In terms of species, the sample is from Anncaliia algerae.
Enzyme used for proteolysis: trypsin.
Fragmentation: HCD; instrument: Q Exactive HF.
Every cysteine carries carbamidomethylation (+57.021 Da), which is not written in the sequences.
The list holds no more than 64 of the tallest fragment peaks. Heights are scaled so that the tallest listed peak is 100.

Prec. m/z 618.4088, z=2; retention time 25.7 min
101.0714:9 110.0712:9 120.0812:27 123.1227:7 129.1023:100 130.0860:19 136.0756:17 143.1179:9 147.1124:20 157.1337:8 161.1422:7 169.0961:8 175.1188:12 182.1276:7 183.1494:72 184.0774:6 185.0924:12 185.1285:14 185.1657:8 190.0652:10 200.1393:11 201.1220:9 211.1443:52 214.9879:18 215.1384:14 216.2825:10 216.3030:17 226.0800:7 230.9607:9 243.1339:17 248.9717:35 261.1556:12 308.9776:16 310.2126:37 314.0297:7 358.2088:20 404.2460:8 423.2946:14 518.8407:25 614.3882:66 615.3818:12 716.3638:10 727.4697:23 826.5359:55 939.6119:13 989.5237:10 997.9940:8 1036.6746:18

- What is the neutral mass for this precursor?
  The neutral mass is 1234.803 Da, from (m/z − 1.00728) × 2.

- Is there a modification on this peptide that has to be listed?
  No, nothing to report.

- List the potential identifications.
  KAPIVIPISGLK (99%)

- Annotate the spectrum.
  y1 +K 147.1124
y4 +SGL 404.2460
y6 +PI 614.3882
y7 +I 727.4697
y8 +V 826.5359
y9 +I 939.6119
y10 +P 1036.6746
y10^2 518.8407
b2 +KA 200.1393
y1-H2O 129.1023
y1-NH3 130.0860
b2-H2O 182.1276
internal-PIV 310.2126
internal-PIVI 423.2946

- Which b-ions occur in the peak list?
  b2.

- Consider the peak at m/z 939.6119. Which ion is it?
  The signal at m/z 939.6119 corresponds to y9, namely the last 9 residues (IVIPISGLK), charge 1+.

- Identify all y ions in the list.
  y1, y4, y6, y7, y8, y9 and y10.